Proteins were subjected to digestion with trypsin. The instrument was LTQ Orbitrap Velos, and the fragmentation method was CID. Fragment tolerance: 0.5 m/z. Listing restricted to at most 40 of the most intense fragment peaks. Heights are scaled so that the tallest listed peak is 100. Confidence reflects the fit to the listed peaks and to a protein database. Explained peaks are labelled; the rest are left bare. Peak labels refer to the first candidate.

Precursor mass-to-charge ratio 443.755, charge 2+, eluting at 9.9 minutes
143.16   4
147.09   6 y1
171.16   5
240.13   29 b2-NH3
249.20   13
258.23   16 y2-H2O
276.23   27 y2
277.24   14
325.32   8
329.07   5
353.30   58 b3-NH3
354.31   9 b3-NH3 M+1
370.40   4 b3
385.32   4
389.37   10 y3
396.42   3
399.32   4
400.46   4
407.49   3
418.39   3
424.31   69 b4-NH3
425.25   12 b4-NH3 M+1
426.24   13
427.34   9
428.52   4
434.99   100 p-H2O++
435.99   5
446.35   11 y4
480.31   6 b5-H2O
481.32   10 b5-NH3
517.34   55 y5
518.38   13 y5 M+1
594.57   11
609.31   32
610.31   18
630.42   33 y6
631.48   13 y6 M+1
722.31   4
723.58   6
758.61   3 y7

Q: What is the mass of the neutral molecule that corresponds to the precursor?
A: 885.495 Da, the result of (m/z minus 1.00728) times 2.

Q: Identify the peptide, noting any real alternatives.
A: QQLAGLEK - high, 99%

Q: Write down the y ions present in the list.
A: y1, y2, y3, y4, y5, y6 and y7.

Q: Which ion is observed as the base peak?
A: The ion p-H2O++ accounts for m/z 434.99: the whole peptide after loss of water.

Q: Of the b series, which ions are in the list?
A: b3.